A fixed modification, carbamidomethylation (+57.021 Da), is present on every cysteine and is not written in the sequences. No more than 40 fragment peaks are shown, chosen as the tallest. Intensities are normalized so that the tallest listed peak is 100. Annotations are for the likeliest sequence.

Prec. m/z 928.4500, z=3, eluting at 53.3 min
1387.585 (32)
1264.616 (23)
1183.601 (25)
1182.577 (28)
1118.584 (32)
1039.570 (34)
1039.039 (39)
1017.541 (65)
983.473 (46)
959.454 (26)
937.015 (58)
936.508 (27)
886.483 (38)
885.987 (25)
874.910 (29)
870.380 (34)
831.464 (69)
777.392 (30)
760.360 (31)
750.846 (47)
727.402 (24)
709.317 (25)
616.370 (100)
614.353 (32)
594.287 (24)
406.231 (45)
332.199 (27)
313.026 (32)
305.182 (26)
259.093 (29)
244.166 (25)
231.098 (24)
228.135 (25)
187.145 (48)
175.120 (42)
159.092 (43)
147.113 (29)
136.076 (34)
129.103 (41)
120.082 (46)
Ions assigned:
m/z 147.113: y1
m/z 305.182: y3
m/z 406.231: y4
m/z 616.370: y6
m/z 831.464: y8
m/z 1017.541: y9
m/z 1118.584: y10
m/z 959.454: b8
m/z 594.287: b10 2+
m/z 129.103: y1-H2O
m/z 727.402: y7-NH3
m/z 750.846: b13-H2O 2+
m/z 874.910: b15-H2O 2+
m/z 231.098: internal TE
m/z 120.082: immonium F
m/z 159.092: immonium W
Peptide: GWNDHVHILDTETFTWSQPITTGK - probable, 90%
Mods: none; Molecular formula: C126H183N33O39; Calculated monoisotopic mass: 2782.3351 Da; Mass error: -2.5 ppm; Source protein: Kelch domain-containing protein 2 (KLHDC2, Q9Y2U9); Residues: 190-213

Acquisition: The biological material was derived from Homo sapiens. The sample was digested using trypsin. Fragmentation technique: HCD.